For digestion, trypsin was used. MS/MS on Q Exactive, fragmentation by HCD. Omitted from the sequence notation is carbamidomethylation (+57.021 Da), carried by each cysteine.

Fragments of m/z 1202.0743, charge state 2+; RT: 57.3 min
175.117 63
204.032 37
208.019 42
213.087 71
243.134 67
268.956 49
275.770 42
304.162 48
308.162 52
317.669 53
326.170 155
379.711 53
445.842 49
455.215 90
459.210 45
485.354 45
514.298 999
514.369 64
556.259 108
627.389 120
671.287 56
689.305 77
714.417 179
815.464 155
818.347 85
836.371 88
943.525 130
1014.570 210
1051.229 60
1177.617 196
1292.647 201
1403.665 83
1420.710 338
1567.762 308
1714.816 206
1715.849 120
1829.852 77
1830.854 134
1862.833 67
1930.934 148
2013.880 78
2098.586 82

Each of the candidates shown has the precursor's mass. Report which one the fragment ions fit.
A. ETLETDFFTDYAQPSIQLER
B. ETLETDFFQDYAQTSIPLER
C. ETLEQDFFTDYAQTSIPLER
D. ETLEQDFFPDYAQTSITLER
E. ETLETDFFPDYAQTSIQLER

Selected: B, ETLETDFFQDYAQTSIPLER. Series b and y, matched ions: 9 for A, 17 for B, 11 for C, 3 for D and 9 for E.

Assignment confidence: 99%
Peak identities: y1 (175.12), b2-H2O (213.09), internal LE (243.13), y2 (304.16), b3-H2O (326.17), b4-H2O (455.22), internal LETD (459.21), y4 (514.30), b5-H2O (556.26), y5 (627.39), b6-H2O (671.29), b6 (689.31), y6 (714.42), y7 (815.46), b7-H2O (818.35), b7 (836.37), y8 (943.53), y9 (1014.57), y10 (1177.62), y11 (1292.65), y12-NH3 (1403.67), y12 (1420.71), y13 (1567.76), y14 (1714.82), y15 (1829.85), y15 isotope (1830.85), y16 (1930.93)